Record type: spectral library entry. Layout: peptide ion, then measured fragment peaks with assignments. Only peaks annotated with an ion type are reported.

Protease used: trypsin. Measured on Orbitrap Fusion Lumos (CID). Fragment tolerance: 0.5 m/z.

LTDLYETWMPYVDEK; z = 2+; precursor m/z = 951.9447
276.01;14 "y2"
391.08;92 "y3"
443.04;38 "b4"
490.12;18 "y4"
578.05;28 "a5"
588.23;41 "b5-18"
606.21;74 "b5"
653.02;30 "y5"
717.09;39 "b6-18"
732.14;23 "y6-18"
735.07;87 "b6"
750.10;999 "y6"
751.15;36 "y6 M+1"
818.17;99 "b7-18"
836.21;71 "b7"
881.18;739 "y7"
942.81;26 "parent-18^2+"
1004.32;249 "b8-18"
1022.21;265 "b8"
1023.26;19 "b8 M+1"
1067.31;387 "y8"
1125.30;24 "a9"
1135.24;215 "b9-18"
1136.06;57 "b9-18 M+1"
1153.42;335 "b9"
1168.50;310 "y9"
1279.53;28 "y10-18"
1297.50;337 "y10"
1413.48;32 "b11"
1460.67;199 "y11"
1494.57;70 "b12-18"
1512.55;116 "b12"
1627.78;41 "b13"
Estimated probability: 99%

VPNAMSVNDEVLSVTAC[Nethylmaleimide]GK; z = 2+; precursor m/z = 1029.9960
604.07;595 "y5"
790.15;880 "y7"
903.24;490 "y8"
904.42;274 "y8 M+1"
971.28;244 "y18-18^2+"
1020.87;249 "parent-18^2+"
1131.49;549 "y10"
1139.34;228 "b11-17"
1246.48;284 "y11"
1360.66;924 "y12"
1442.60;240 "y13-17"
1459.55;497 "y13"
1546.56;999 "y14"
1677.58;491 "y15"
Estimated probability: 99%

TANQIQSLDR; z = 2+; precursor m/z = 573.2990
175.17;76 "y1"
290.17;144 "y2"
398.06;52 "b4-17"
403.09;92 "y3"
414.99;226 "b4"
472.22;59 "y4-18"
487.20;999 "y8^2+"
490.18;613 "y4"
510.09;66 "b5-18"
511.18;241 "b5-17"
522.80;88 "y9^2+"
528.12;374 "b5"
529.24;60 "b5 M+1"
564.31;472 "parent-18^2+"
601.14;97 "y5-17"
618.17;953 "y5"
639.14;102 "b6-17"
656.19;169 "b6"
731.20;644 "y6"
856.36;60 "b8"
859.21;220 "y7"
971.32;73 "b9"
973.43;296 "y8"
Estimated probability: 99%

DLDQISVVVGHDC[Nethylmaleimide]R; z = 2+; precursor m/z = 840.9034
403.13;667 "y2"
454.13;63 "b4-18"
472.02;150 "b4"
517.99;100 "y3"
585.11;149 "b5"
712.05;999 "y5"
726.72;177 "y12^2+"
753.18;158 "b7-18"
783.18;182 "y13^2+"
811.03;637 "y6"
831.78;224 "parent-18^2+"
852.22;134 "b8-18"
870.17;176 "b8"
910.22;685 "y7"
951.21;104 "b9-18"
969.22;111 "b9"
1009.36;332 "y8"
1096.44;859 "y9"
1097.49;65 "y9 M+1"
1163.40;119 "b11"
1209.41;107 "y10"
Estimated probability: 99%

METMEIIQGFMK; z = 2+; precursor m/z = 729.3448
425.12;258 "y3"
482.05;999 "y4"
482.94;185 "y4 M+1"
599.05;221 "y10^2+"
604.12;227 "b5-18"
610.06;621 "y5"
611.19;230 "y5 M+1"
622.09;289 "b5"
663.59;349 "y11^2+"
717.17;284 "b6-18"
720.23;977 "parent-18^2+"
830.20;183 "b7-18"
836.31;669 "y7"
848.15;454 "b7"
965.27;509 "y8"
976.23;564 "b8"
1033.14;172 "b9"
1096.29;330 "y9"
1180.28;319 "b10"
1197.50;743 "y10"
1311.43;438 "b11"
Estimated probability: 99%